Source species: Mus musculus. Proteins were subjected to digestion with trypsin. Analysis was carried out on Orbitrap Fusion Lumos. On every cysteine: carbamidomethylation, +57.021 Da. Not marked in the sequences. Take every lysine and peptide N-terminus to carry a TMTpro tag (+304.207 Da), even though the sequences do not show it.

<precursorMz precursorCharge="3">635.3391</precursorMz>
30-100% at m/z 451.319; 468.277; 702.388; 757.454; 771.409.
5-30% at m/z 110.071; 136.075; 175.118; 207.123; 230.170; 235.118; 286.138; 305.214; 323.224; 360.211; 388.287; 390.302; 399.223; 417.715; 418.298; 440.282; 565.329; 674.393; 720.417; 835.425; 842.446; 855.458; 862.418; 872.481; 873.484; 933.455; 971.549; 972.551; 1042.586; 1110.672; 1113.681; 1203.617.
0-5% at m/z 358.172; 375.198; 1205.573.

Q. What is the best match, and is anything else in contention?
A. YPHCAVN[+0.9840]GLLVAER (high)

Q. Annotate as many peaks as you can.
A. 110.071 = H immonium, 136.075 = Y immonium, 175.118 = y1+, 207.123 = int PH-CO, 235.118 = int PH, 286.138 = int AVN[+0.9840], 305.214 = tag ion, 358.172 = y3-NH3+, 375.198 = y3+, 399.223 = int N[+0.9840]GLL, 440.282 = a1+, 468.277 = b1+, 565.329 = b2+, 674.393 = a3+, 702.388 = b3+, 757.454 = y7+, 855.458 = y8-NH3+, 862.418 = b4+, 872.481 = y8+, 933.455 = b5+, 971.549 = y9+, 1042.586 = y10+

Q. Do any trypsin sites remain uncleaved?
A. No missed sites.

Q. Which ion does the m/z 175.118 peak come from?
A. The m/z 175.118 peak is y1+, meaning the last residue (R), charge 1+.

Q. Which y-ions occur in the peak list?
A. y1, y3, y7, y8, y9 and y10.